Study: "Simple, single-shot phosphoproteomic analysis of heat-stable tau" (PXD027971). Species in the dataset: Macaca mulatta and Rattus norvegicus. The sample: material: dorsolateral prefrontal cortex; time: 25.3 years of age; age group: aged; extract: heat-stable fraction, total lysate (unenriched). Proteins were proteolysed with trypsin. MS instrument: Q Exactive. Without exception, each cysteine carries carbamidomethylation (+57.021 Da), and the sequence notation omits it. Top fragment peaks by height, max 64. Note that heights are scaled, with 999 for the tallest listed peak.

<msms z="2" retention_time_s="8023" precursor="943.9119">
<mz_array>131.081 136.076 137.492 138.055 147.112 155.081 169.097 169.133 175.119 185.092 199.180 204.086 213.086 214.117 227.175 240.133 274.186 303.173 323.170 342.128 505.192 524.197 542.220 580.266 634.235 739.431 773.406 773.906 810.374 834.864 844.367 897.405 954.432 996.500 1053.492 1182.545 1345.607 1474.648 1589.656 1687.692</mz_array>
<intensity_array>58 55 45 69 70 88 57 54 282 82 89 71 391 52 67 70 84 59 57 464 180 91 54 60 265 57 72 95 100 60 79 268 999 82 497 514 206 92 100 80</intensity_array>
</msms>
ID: EAPDEYEVGSFMEEVR
Reliability: high, 99%
Modifications: none | Share of listed intensity explained: 77% | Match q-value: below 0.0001 | Measured neutral mass: 1885.809 Da | Order taken from the database: E1-P3, F11-E14
Assignments:
175.119: y1
274.186: y2
810.374: y6
897.405: y7
954.432: y8
1053.492: y9
1182.545: y10
1345.607: y11
1474.648: y12
1589.656: y13
834.864: y14-H2O^2+
524.197: b5-H2O
169.097: internal AP
185.092: internal PD-CO
213.086: internal PD
342.128: internal PDE
505.192: internal PDEY
634.235: internal PDEYE
136.076: imm Y